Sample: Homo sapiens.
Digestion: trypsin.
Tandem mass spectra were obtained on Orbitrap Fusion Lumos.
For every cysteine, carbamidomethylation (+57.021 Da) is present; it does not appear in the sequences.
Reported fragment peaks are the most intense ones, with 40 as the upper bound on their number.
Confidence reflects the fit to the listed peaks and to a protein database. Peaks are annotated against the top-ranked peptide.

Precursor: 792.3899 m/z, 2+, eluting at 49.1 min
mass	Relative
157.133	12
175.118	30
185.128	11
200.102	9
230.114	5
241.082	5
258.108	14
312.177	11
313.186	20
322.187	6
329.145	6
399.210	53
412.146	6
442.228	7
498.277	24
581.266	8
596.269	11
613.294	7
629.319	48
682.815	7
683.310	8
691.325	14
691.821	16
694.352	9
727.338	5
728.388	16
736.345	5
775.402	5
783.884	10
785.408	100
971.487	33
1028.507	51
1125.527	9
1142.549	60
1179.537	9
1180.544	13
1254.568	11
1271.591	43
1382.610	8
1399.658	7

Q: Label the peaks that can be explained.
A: {"y1": 175.118, "y2": 312.177, "y3": 399.210, "y4": 498.277, "y5": 629.319, "y6": 728.388, "y7": 785.408, "y8": 971.487, "y9": 1028.507, "y10": 1142.549, "y11": 1271.591, "y12": 1399.658, "b2": 185.128, "b3": 313.186, "b4": 442.228, "b6": 613.294, "y10-NH3": 1125.527, "y11-NH3": 1254.568, "y12-H2O++": 691.325, "y12-NH3++": 691.821, "y13-NH3++": 727.338, "b6-NH3": 596.269, "a2": 157.133, "precursor-NH3++": 783.884, "internal AQ": 200.102, "internal QE-CO": 230.114, "internal QE": 258.108, "internal AQE": 329.145}

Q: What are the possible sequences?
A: LAQENGWGVMVSHR
Assignment confidence: firm

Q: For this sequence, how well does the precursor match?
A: That is an error of -1.4 ppm, since the calculated m/z is 792.3910.